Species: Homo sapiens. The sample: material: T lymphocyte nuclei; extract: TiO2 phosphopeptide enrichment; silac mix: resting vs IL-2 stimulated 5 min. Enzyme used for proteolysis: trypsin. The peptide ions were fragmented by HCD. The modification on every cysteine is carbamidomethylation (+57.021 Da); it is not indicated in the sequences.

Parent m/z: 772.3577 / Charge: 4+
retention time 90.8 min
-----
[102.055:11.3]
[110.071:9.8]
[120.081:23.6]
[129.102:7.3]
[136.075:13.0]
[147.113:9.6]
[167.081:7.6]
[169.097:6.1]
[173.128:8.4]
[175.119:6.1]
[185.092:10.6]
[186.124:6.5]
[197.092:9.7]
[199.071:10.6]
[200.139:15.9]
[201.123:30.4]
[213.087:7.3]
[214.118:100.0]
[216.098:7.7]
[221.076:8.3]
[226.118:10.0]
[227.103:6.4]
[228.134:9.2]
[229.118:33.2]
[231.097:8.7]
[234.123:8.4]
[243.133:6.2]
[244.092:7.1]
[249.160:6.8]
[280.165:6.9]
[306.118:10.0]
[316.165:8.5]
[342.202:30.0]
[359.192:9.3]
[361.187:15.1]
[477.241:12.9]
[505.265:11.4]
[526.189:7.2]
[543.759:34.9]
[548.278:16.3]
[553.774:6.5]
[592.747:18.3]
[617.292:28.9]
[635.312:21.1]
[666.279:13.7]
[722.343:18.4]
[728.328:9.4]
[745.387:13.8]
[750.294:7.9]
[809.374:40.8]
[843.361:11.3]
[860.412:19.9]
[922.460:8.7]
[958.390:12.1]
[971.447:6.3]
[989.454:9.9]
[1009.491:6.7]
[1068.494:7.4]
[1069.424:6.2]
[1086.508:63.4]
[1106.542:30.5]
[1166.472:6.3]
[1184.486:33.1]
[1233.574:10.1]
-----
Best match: DLIYINDEDPSSSIESSDPSLSSSATSNR (highly likely, 90%)
Molecular formula: C126H200N34O56
Precursor error: +5.5 ppm
Share of listed intensity explained: 31%
Order not shown by the fragments: D1-L2, I5-D18, T26-N28
Fragment matches: 102.055 is imm(E) | 136.075 is imm(Y) | 175.119 is y1 | 201.123 is a2 | 229.118 is b2 | 342.202 is b3 | 477.241 is y4 | 505.265 is b4 | 548.278 is y5 | 553.774 is y11^2 | 635.312 is y6 | 722.343 is y7 | 809.374 is y8 | 922.460 is y9 | 989.454 is y20-H2O^2 | 1009.491 is y10 | 1106.542 is y11